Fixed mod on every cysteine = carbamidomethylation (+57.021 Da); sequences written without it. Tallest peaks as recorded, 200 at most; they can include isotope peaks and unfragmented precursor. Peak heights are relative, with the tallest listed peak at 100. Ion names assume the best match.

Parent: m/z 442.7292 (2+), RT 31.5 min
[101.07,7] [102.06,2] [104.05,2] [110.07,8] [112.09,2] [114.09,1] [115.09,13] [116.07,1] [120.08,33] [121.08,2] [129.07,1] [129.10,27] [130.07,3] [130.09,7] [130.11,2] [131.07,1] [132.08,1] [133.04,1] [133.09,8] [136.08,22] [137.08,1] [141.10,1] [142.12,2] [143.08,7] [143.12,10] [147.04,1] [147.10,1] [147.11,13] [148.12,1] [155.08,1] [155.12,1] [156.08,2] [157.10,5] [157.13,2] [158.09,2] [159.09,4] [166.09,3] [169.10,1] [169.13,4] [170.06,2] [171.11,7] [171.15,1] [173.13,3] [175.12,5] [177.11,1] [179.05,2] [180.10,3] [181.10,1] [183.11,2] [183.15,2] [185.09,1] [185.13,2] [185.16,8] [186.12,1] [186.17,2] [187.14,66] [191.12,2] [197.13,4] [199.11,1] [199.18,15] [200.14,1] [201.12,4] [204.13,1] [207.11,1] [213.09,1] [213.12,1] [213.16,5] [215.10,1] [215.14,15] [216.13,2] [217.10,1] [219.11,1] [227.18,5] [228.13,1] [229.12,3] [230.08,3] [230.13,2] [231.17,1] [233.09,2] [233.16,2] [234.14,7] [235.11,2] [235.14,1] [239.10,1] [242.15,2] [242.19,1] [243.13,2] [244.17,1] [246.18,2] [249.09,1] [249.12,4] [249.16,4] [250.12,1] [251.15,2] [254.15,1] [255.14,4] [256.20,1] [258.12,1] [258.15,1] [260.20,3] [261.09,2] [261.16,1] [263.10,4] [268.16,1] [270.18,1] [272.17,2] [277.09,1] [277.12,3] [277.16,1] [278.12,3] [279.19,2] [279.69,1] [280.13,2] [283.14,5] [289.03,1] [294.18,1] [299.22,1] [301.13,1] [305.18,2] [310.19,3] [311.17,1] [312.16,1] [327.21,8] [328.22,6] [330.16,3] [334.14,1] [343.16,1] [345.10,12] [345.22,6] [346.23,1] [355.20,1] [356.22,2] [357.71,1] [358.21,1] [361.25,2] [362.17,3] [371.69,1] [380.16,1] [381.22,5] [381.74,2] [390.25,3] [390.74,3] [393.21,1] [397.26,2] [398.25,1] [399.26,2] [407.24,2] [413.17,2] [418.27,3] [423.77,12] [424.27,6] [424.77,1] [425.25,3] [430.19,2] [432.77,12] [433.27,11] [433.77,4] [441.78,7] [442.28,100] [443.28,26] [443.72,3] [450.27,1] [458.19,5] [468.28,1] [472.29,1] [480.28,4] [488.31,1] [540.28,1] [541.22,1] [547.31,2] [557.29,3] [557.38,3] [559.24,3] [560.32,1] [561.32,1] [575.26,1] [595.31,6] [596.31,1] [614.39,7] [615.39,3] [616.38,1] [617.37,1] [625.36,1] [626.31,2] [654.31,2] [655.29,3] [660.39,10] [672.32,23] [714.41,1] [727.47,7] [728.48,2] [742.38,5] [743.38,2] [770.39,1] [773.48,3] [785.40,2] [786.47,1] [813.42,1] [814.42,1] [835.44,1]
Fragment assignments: 115.09 a2, 120.08 imm(F), 121.08 imm(F) M+1, 129.10 y1-H2O, 130.09 y1-NH3, 130.11 y1-H2O M+1, 143.08 b2, 147.11 y1, 148.12 y1 M+1, 216.13 y2-H2O, 234.14 y2, 371.69 y6²⁺, 381.22 y3, 480.28 y4, 595.31 y5, 596.31 y5 M+1, 742.38 y6, 743.38 y6 M+1, 813.42 y7, 814.42 y7 M+1
Sequence: AAFDVFSK
Assignment confidence: 0.99
PTMs: none
Elemental formula: C42H61N9O12
Calculated mass: 883.4440 Da
Mass error: -0.1 ppm
Matched intensity: 17%
Cleavages seen: 7 of 7
Order not shown by the fragments: none

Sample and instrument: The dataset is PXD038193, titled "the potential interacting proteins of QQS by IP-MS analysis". Sample: Arabidopsis thaliana. The sample: material: anthers; time: flower stage 12-15; genotype: QQS overexpression (35S:QQS-GFP); extract: anti-GFP immunoprecipitation. The digesting enzyme was trypsin. Spectra were acquired by HCD fragmentation; the instrument was LTQ.